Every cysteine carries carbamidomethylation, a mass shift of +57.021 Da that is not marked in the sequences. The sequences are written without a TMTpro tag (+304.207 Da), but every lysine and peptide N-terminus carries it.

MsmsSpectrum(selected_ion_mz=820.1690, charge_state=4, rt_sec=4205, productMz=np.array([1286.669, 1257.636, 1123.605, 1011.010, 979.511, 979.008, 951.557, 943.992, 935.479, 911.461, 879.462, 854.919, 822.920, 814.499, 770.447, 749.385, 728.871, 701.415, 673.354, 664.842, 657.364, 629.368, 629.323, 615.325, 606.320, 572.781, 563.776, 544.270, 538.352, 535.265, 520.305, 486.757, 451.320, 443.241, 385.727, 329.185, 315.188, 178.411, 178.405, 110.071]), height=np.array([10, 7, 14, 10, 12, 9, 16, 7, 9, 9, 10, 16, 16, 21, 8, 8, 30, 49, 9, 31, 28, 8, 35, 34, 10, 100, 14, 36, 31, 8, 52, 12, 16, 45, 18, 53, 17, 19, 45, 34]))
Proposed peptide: SQHLDSDGLAQIFM(+15.99)QYGDHLYSK
Confidence: confident, 99%
Formula: C133[13C]14H223N33[15N]4O45S; Theoretical neutral mass: 3276.6371 Da; Precursor mass error: +3.0 ppm; Intensity explained: 83%; Measured neutral mass: 3276.647 Da; Residues whose order the peaks leave open: S1-Q2, F13-Q15, G17-D18
Ions assigned: 110.071 = immonium H | 329.185 = b3(2+) | 385.727 = b4(2+) | 443.241 = b5(2+) | 451.320 = y1 | 486.757 = b6(2+) | 520.305 = b2 | 535.265 = b7-H2O(2+) | 538.352 = y2 | 544.270 = b7(2+) | 563.776 = b8-H2O(2+) | 572.781 = b8(2+) | 629.323 = b9(2+) | 629.368 = a3 | 657.364 = b3 | 664.842 = b10(2+) | 701.415 = y3 | 728.871 = b11(2+) | 770.447 = b4 | 814.499 = y4 | 822.920 = y11-CH4SO(2+) | 854.919 = y11(2+) | 879.462 = y12-CH4SO(2+) | 911.461 = y12(2+) | 951.557 = y5 | 979.008 = y14-CH4SO(2+) | 979.511 = y14-CH4SO(2+) 13C | 1011.010 = y14(2+) | 1123.605 = y7 | 1257.636 = b9 | 1286.669 = y8

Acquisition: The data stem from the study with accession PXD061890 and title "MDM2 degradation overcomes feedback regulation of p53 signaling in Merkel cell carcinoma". Source species: Homo sapiens. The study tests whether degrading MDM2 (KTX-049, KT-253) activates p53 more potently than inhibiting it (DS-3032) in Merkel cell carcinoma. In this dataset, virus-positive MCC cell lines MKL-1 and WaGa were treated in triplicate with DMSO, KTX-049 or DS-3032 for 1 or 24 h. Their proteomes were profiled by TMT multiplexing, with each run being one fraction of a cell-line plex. Enzyme: trypsin. The mass spectrometer used was Orbitrap Fusion Lumos, with HCD as the fragmentation method.